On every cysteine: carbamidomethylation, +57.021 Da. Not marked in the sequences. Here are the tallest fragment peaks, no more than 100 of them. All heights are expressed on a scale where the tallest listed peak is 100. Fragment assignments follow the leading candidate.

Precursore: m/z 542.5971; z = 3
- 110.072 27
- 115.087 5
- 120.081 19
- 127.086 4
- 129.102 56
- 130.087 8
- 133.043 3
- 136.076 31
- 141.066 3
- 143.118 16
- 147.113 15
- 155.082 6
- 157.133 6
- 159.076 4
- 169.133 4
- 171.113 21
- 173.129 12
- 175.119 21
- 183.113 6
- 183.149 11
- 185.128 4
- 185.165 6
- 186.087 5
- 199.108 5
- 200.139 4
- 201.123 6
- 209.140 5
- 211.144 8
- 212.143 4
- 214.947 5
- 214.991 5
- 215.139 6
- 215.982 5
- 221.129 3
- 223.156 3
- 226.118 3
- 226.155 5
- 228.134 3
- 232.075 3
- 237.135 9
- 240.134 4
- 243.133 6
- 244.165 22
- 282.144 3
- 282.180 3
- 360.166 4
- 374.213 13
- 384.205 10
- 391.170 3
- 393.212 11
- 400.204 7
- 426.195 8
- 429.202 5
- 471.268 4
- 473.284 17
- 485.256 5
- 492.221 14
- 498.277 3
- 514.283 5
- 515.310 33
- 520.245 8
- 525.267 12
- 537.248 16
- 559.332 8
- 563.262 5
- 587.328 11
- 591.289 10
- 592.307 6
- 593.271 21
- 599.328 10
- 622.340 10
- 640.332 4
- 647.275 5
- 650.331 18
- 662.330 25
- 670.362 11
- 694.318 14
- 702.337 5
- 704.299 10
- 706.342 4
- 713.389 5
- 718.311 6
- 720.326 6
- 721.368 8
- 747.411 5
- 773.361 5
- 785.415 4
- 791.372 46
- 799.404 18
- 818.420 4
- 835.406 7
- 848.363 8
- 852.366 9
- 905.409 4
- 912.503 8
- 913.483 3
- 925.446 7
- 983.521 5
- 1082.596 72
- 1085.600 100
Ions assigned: 147.113 -> y_1 +K; 492.221 -> y_4 +GCQ; 593.271 -> y_5 +T; 694.318 -> y_6 +T; 791.372 -> y_7 +P; 905.409 -> y_8 +N; 537.248 -> b_4; 650.331 -> b_5 +I; 721.368 -> b_6 +A; 835.406 -> b_7 +N; 129.102 -> y_1-H2O; 130.087 -> y_1-NH3; 773.361 -> y_7-H2O; 622.340 -> a_5; 120.081 -> immonium F; 133.043 -> immonium C(cam)
ID: M[+15.9949]KFNIANPTTGCQK [0.99]
Chemical formula: C68H112N20O22S2; Theoretical neutral mass: 1624.7701 Da; From protein: 40S ribosomal protein S6 (LOC100822365, I1H4V9); Precursor neutral mass: 1624.769 Da; Residues whose order the peaks leave open: M1-N4, G11-Q13

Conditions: The origin of the sample is Brachypodium distachyon. Sample conditions: material: leaf; health: healthy; extract: co-immunoprecipitation eluate, in-gel trypsin digest. The enzyme used for digestion was trypsin. Note that the instrument was Q Exactive HF. The software merged each recognised isotope cluster into one peak at charge 1.